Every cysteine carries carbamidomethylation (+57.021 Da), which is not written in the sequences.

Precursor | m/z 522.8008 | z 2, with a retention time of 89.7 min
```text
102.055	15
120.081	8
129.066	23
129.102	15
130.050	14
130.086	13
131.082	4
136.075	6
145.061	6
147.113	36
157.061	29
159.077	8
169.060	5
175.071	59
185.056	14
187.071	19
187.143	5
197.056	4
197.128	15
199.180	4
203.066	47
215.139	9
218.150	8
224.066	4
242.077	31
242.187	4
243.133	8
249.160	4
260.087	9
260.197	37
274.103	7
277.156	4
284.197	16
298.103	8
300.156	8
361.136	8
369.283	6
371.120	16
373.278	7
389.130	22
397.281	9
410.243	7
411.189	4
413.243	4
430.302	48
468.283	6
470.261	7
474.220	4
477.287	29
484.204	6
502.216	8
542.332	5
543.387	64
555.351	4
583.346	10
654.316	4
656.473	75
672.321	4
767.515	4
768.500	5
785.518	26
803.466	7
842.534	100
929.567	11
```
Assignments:
- 147.113: y1
- 260.197: y2
- 373.278: y3
- 430.302: y4
- 543.387: y5
- 656.473: y6
- 785.518: y7
- 842.534: y8
- 929.567: y9
- 203.066: b2
- 260.087: b3
- 389.130: b4
- 502.216: b5
- 672.321: b7
- 129.102: y1-H2O
- 130.086: y1-NH3
- 242.187: y2-H2O
- 185.056: b2-H2O
- 242.077: b3-H2O
- 371.120: b4-H2O
- 484.204: b5-H2O
- 654.316: b7-H2O
- 175.071: a2
- 361.136: a4
- 474.220: a5
- 145.061: SG internal
- 159.077: GE-CO internal
- 169.060: GE-H2O internal
- 187.071: GE internal
- 215.139: EI-CO internal
- 243.133: EI internal
- 274.103: SGE internal
- 284.197: ILG internal
- 300.156: GEI internal
- 397.281: ILGI internal
- 413.243: GEIL internal
- 102.055: E immonium
Proposed peptides:
- N(deam)SGEILGIIK, almost certain
Modifications: deamidation on N1 | Formula: C46H81N11O16 | Precursor mass error: +0.7 ppm | Share of listed intensity explained: 77% | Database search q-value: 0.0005 | Precursor neutral mass: 1043.587 Da

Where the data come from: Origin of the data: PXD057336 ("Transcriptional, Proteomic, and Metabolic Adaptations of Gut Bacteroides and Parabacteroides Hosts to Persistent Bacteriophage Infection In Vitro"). The protease here was trypsin. Note that the data were acquired on Orbitrap Exploris 480 with HCD fragmentation.